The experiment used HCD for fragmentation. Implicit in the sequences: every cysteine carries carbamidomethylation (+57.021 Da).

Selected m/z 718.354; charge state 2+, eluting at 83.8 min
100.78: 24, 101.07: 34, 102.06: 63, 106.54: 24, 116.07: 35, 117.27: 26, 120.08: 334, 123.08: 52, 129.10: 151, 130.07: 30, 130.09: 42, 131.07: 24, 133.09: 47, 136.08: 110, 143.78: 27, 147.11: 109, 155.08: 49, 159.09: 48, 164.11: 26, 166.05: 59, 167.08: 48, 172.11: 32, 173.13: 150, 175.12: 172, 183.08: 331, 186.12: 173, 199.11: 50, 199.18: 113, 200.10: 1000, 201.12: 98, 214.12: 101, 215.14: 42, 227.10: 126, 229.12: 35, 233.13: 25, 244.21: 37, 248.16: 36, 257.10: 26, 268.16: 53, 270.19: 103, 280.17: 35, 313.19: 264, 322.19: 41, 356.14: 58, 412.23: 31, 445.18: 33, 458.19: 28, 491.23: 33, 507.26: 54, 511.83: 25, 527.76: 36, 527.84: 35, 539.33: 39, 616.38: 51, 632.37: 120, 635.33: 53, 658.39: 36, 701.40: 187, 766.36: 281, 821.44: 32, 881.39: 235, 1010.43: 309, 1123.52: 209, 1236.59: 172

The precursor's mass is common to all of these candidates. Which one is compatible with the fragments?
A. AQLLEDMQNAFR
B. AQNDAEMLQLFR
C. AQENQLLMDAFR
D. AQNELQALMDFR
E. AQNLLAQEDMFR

Candidate A: AQLLEDMQNAFR.

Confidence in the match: very strong, 99%
Marked peaks:
- 101.07: Imm-Q
- 102.06: Imm-E
- 120.08: Imm-F
- 172.11: a2
- 175.12: y1
- 183.08: b2-NH3
- 200.10: b2
- 313.19: b3
- 322.19: y2
- 507.26: y4
- 635.33: y5
- 766.36: y6
- 881.39: y7
- 1010.43: y8
- 1123.52: y9
- 1236.59: y10